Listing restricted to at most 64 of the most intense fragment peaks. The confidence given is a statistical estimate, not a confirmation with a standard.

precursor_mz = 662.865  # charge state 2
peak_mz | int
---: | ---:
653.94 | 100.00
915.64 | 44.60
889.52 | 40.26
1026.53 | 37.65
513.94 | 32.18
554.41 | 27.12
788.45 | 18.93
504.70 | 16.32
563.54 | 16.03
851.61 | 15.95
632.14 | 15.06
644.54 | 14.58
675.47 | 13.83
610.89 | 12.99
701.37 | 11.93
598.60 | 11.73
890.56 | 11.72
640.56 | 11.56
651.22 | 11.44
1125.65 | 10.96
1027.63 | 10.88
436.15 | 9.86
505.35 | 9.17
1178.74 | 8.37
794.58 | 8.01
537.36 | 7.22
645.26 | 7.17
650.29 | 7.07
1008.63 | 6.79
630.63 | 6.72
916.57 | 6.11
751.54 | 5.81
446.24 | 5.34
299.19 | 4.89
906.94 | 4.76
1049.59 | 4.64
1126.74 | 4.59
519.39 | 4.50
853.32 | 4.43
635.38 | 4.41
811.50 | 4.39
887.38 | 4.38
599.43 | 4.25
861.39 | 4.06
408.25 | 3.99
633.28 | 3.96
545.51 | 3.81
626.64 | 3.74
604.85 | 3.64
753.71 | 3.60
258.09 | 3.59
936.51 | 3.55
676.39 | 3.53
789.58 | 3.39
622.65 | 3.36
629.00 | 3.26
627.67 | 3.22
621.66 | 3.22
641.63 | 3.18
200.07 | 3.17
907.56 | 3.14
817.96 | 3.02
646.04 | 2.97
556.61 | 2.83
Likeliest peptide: [Carbamidomethyl]-AAVHTITQGLEK
Chance of being right: 0.65
Next best: none close
Marked peaks:
200.07 → b2
258.09 → y2-H2O
299.19 → b3
408.25 → a4
436.15 → b4
446.24 → y4
513.94 → y9 2+
519.39 → b5-H2O
537.36 → b5
554.41 → y10-H2O 2+
563.54 → y10 2+
650.29 → b6
653.94 → parent-H2O 2+
675.47 → y6
676.39 → y6 M+1
751.54 → b7
788.45 → y7
789.58 → y7 M+1
861.39 → b8-H2O
889.52 → y8
890.56 → y8 M+1
936.51 → b9
1008.63 → y9-H2O
1026.53 → y9
1027.63 → y9 M+1
1049.59 → b10
1125.65 → y10
1126.74 → y10 M+1
1178.74 → b11 or y11-H2O

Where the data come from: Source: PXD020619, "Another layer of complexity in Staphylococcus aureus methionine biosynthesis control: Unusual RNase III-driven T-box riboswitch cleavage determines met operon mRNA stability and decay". Source species: Staphylococcus aureus subsp. aureus str. Newman. Sample details: strain: Newman; material: cells; medium: chemically defined medium without methionine; treatment: methionine addition after methionine deprivation; dose: 10 mM methionine; time: 60 min after methionine addition; method: Orbitrap Elite, label-free. The peptides result from digestion with trypsin. Fragmented using CID. Expect fragment mass errors of up to 0.5 m/z.